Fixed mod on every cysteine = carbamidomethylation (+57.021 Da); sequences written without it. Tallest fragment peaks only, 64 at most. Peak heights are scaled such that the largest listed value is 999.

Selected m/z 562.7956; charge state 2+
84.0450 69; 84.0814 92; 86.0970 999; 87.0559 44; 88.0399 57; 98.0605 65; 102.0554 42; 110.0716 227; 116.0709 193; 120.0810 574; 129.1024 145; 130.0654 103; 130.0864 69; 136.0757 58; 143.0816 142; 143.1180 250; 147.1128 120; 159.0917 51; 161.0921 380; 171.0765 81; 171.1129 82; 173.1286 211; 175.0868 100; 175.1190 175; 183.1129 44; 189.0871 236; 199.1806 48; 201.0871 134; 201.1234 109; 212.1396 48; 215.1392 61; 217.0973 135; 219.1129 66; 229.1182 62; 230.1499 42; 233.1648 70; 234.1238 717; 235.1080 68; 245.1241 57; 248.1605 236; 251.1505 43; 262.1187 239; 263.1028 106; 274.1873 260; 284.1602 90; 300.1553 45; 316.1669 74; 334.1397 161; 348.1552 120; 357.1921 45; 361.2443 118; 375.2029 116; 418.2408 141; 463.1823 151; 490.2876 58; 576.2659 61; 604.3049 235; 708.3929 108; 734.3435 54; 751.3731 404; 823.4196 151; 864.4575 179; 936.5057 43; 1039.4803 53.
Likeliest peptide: TSLDFAEITK
Certainty: very high
Mods: none | Chemical formula: C50H81N11O18 | Error: +0.5 ppm | Explained intensity: 44% | Bond coverage: 7 of 9 | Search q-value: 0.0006 | Organism: Staphylococcus aureus | Order not shown by the fragments: T1-S2, F5-A6
Peak identities:
84.0450 69 "Imm-E-H2O"; 84.0814 92 "Imm-K-NH3"; 86.0970 999 "Imm-L/I"; 87.0559 44 "unassigned"; 88.0399 57 "Imm-D"; 98.0605 65 "unassigned"; 102.0554 42 "Imm-E"; 110.0716 227 "unassigned"; 116.0709 193 "unassigned"; 120.0810 574 "Imm-F"; 129.1024 145 "y1-H2O"; 130.0654 103 "unassigned"; 130.0864 69 "y1-NH3"; 136.0757 58 "unassigned"; 143.0816 142 "unassigned"; 143.1180 250 "unassigned"; 147.1128 120 "y1"; 159.0917 51 "unassigned"; 161.0921 380 "a2"; 171.0765 81 "b2-H2O"; 171.1129 82 "unassigned"; 173.1286 211 "unassigned"; 175.0868 100 "unassigned"; 175.1190 175 "unassigned"; 183.1129 44 "unassigned"; 189.0871 236 "b2"; 199.1806 48 "unassigned"; 201.0871 134 "unassigned"; 201.1234 109 "unassigned"; 212.1396 48 "unassigned"; 215.1392 61 "unassigned"; 217.0973 135 "unassigned"; 219.1129 66 "unassigned"; 229.1182 62 "unassigned"; 230.1499 42 "y2-H2O"; 233.1648 70 "unassigned"; 234.1238 717 "unassigned"; 235.1080 68 "unassigned"; 245.1241 57 "unassigned"; 248.1605 236 "y2"; 251.1505 43 "unassigned"; 262.1187 239 "unassigned"; 263.1028 106 "unassigned"; 274.1873 260 "unassigned"; 284.1602 90 "b3-H2O"; 300.1553 45 "unassigned"; 316.1669 74 "unassigned"; 334.1397 161 "int DFA"; 348.1552 120 "int FAE"; 357.1921 45 "unassigned"; 361.2443 118 "y3"; 375.2029 116 "unassigned"; 418.2408 141 "unassigned"; 463.1823 151 "int DFAE"; 490.2876 58 "y4"; 576.2659 61 "unassigned"; 604.3049 235 "unassigned"; 708.3929 108 "y6"; 734.3435 54 "unassigned"; 751.3731 404 "unassigned"; 823.4196 151 "y7"; 864.4575 179 "unassigned"; 936.5057 43 "y8"; 1039.4803 53 "unassigned".

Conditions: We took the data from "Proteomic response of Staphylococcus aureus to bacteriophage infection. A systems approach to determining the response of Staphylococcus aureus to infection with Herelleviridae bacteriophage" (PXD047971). Sample origin: Staphylococcus aureus. Sample conditions: strain: SA191REV (sequence type 239); material: cells; medium: LB. Digest: trypsin. The spectra were recorded on Q Exactive HF.